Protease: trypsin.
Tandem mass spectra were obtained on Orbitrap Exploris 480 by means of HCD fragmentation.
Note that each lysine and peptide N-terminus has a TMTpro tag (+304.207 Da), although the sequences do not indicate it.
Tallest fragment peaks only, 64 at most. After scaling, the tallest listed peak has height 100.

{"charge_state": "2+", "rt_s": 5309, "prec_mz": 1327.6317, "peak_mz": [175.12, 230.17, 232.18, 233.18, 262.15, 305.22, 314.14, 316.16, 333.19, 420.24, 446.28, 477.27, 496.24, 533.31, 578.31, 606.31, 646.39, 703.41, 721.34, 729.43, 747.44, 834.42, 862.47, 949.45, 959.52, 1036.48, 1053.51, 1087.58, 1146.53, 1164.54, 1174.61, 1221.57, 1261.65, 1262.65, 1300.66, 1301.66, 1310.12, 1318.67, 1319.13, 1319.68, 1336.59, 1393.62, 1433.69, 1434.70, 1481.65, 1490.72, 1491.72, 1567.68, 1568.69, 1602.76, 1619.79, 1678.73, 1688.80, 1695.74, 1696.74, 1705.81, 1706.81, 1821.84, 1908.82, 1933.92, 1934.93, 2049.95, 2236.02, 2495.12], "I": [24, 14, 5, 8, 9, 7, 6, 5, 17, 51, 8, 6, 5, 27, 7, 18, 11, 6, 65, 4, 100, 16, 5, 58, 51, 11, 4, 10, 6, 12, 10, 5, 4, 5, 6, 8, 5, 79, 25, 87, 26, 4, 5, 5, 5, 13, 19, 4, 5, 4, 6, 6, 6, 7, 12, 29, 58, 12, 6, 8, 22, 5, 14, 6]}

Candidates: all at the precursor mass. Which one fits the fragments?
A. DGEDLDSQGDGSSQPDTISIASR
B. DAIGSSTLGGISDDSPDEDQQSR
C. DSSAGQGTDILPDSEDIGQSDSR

Best fit: A

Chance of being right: 99%
Peak annotations: 747.44 y7, 1319.68 y13 isotope, 1318.67 y13, 721.34 b4, 1706.81 y17 isotope, 949.45 b6, 959.52 y9, 420.24 b1, 1705.81 y17, 533.31 y5, 1336.59 b10, 1319.13 parent-17^2+, 175.12 y1, 1491.72 y15 isotope, 606.31 b3, 333.19 y3, 834.42 b5, 1490.72 y15, 1696.74 b14 isotope, 1164.54 b8, 646.39 y6, 1036.48 b7, 1174.61 y11, 1087.58 y10, 262.15 y2, 1301.66 y13-18 isotope, 1933.92 y19, 446.28 y4, 1695.74 b14, 578.31 a3, 305.22 tag ion, 477.27 b2, 1300.66 y13-18, 314.14 int. PDT, 1146.53 b8-18, 1262.65 y12 isotope, 1434.70 y14 isotope, 1568.69 b13 isotope, 862.47 y8, 316.16 y3-17, 1221.57 b9, 1433.69 y14, 729.43 y7-18, 1393.62 b11, 1567.68 b13, 1261.65 y12